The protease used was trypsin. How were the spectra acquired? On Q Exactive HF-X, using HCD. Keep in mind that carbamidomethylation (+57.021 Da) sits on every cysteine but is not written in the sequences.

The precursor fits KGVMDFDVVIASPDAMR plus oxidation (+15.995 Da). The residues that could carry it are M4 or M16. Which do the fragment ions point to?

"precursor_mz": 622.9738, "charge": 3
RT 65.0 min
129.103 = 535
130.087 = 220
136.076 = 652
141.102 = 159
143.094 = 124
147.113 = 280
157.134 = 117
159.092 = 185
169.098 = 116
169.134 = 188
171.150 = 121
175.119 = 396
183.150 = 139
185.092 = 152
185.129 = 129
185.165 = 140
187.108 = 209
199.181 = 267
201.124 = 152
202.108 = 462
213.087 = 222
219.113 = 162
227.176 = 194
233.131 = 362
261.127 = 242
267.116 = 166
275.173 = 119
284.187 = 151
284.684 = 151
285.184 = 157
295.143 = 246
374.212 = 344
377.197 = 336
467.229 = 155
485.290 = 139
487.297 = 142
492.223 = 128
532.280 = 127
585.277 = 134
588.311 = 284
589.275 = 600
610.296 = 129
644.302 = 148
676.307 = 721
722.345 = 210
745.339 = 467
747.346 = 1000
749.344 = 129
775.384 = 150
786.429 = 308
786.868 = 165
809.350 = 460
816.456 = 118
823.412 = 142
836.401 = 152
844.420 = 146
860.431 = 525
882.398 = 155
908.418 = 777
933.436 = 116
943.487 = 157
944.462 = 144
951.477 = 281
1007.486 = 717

There is a fit between y6 at 676.307, y7 at 747.346 and b8 at 908.418 and M4, and none between y6 at 676.307, y7 at 747.346 and b8 at 908.418 and M16. The modification is located at M4, i.e. KGVM[Oxidation]DFDVVIASPDAMR.

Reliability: 99%
Labelled peaks: 175.119 is y1, 377.197 is y3, 492.223 is y4, 589.275 is y5, 295.143 is y5++, 676.307 is y6, 747.346 is y7, 860.431 is y8, 809.350 is b7, 908.418 is b8, 1007.486 is b9, 169.098 is b2-NH3, 844.420 is b8-CH4SO, 943.487 is b9-CH4SO
Another precursor seems to contribute: M[Oxidation]LILLTDVEGVYNKHPDEEGAK [z=4] - 147.113 is y1, 261.127 is b2, 275.173 is y3, 374.212 is b3, 487.297 is b4, 745.339 is y7, 816.456 is b7, 882.398 is y8